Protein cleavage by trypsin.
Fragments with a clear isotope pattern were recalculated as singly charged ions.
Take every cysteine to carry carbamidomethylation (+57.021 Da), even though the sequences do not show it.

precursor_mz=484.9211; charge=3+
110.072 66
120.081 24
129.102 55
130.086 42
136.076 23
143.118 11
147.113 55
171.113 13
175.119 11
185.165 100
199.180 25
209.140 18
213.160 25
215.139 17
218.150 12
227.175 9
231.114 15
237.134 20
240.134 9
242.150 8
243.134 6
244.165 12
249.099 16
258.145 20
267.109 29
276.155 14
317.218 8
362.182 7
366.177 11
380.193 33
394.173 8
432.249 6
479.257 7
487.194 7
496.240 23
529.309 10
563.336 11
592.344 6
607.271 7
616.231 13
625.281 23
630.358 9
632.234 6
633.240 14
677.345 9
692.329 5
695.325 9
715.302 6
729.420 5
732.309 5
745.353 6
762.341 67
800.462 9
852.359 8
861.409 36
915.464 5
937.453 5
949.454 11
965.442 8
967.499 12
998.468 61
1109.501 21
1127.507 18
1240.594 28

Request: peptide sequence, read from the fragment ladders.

The precursor sits at m/z 484.9211 with charge 3+, so the neutral mass is 1451.741 Da.

From the C-terminus, the y series, with water plus one proton (19.018) as its origin:
y1 147.113: +128.095 = K
y2 276.155: +129.042 = E
y4 496.240: +220.085 = a gap, perhaps G + Y
y5 625.281: +129.041 = E
y6 762.341: +137.060 = H
y7 861.409: +99.068 = V
y8 998.468: +137.059 = H
y9 1127.507: +129.039 = E
y10 1240.594: +113.087 = L/I
The gap from the last y ion to the whole peptide (MH+) is 212.15, which corresponds to a gap, perhaps L/I + V

Starting from a proton (1.007), the b series reads from the N-terminus:
b2 213.160: +212.153 = a gap, perhaps L/I + V
b 592.344: +379.184 = a gap of unknown composition

So far the sequence reads [212.153]LEHVHE[220.085]EK, with masses in place of the unread parts. Read L as L or I.

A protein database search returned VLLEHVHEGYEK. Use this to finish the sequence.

- VL: calculated 212.152, observed 212.153
- GY: calculated 220.085, observed 220.085
The peptide's calculated mass is 1451.741 Da.

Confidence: confident
Explained peaks:
110.072	immonium H
129.102	y1-H2O
130.086	y1-NH3
136.076	immonium Y
147.113	y1
185.165	a2
199.180	internal LL-CO
209.140	internal HV-CO
213.160	b2
215.139	internal LE-CO
227.175	internal LL
237.134	internal HV
243.134	internal LE
249.099	internal EH-H2O
258.145	y2-H2O
267.109	internal EH
276.155	y2
362.182	internal LEH-H2O
366.177	internal EHV
380.193	internal LEH
479.257	b8(2+)
487.194	internal HEGY
496.240	y4
592.344	b5
607.271	y5-H2O
625.281	y5
677.345	y11(2+)
762.341	y6
861.409	y7
998.468	y8
1109.501	y9-H2O
1127.507	y9
1240.594	y10